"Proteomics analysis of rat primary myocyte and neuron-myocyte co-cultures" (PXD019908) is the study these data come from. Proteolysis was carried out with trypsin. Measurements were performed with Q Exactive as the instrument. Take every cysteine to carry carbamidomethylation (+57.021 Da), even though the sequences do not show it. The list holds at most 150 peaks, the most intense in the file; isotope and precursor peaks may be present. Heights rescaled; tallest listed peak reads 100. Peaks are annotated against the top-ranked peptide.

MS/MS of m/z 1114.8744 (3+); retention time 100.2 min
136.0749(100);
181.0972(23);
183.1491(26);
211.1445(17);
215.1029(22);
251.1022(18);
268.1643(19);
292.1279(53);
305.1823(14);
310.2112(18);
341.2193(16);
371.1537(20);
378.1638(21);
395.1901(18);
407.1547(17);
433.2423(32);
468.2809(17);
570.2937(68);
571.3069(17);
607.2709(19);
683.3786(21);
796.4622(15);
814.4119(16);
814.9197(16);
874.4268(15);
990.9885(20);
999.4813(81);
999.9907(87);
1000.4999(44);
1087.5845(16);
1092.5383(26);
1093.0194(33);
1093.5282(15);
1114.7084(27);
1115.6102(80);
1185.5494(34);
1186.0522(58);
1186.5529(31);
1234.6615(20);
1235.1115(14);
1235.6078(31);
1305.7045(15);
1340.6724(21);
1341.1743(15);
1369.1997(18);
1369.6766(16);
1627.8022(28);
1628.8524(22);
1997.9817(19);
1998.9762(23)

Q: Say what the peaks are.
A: y3 +GTK at 305.1823, y4 +Q at 433.2423, y5 +H at 570.2937, y6 +I at 683.3786, y7 +L at 796.4622, y9 +YQ at 1087.5845, y10 +F at 1234.6615, y11 +A at 1305.7045, y14 +GQH at 1627.8022, y14²⁺ at 814.4119, y18 at 1997.9817, y18²⁺ at 999.4813, y20²⁺ +GE at 1092.5383, y21²⁺ +W at 1185.5494, y22²⁺ +V at 1235.1115, b2 +VD at 215.1029, b3 +Y at 378.1638, b5 +QT at 607.2709, b8 +GPI at 874.4268, y18-NH3²⁺ at 990.9885, int. PI-CO at 183.1491, int. PI at 211.1445, int. GPI at 268.1643, int. YQ at 292.1279, int. PIV at 310.2112, int. PGTN[+0.9840] at 371.1537, int. DYQ at 407.1547, imm(Y) at 136.0749, y14²⁺+i at 814.9197, y18²⁺+i at 999.9907, y18²⁺+2i at 1000.4999, y21²⁺+i at 1186.0522, y21²⁺+2i at 1186.5529, y22²⁺+i at 1235.6078, y18+i at 1998.9762

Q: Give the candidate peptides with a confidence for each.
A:
- VDYQTGPIVWGEPGTN[+0.9840]GQHAFYQLIHQGTK, probability 0.95

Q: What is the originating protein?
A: Glucose-6-phosphate isomerase (Gpi, Q6P6V0), residues 371 to 400.

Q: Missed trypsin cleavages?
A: Missed sites: 0.

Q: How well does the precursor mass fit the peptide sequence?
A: The calculated m/z is 1114.8775, so the error is -2.7 ppm.